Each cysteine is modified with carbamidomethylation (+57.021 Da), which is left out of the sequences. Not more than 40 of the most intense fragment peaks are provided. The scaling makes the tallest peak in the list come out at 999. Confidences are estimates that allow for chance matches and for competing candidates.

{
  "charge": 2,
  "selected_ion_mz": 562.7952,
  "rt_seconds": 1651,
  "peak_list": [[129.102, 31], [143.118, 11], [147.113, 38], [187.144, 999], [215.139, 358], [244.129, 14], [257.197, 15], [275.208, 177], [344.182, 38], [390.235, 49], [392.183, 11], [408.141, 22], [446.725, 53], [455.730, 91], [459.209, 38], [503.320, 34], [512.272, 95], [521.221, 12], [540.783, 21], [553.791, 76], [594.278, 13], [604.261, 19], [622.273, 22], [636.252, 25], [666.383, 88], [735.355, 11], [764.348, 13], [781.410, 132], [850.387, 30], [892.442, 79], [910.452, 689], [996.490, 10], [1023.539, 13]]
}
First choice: TIEDYIDKK, firm
Theoretical neutral mass: 1123.5761 Da | Precursor error: -0.2 ppm | Matched intensity: 98% | Backbone bonds with an ion: 8 of 8 | Neutral mass: 1123.576 Da
Annotation: 147.113 y1+, 275.208 y2+, 390.235 y3+, 503.320 y4+, 666.383 y5+, 781.410 y6+, 910.452 y7+, 455.730 y7++, 1023.539 y8+, 512.272 y8++, 215.139 b2+, 344.182 b3+, 459.209 b4+, 622.273 b5+, 735.355 b6+, 850.387 b7+, 129.102 y1-H2O+, 257.197 y2-H2O+, 892.442 y7-H2O+, 446.725 y7-H2O++, 604.261 b5-H2O+, 187.144 a2+, 594.278 a5+, 553.791 precursor-H2O++, 244.129 int DK, 392.183 int DYI, 408.141 int EDY, 521.221 int IEDY

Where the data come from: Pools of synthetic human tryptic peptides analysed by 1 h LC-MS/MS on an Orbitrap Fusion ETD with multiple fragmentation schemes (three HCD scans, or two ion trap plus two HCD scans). The sample: run type: standard. Fragmentation used: HCD. Sample: chemically synthesised peptides.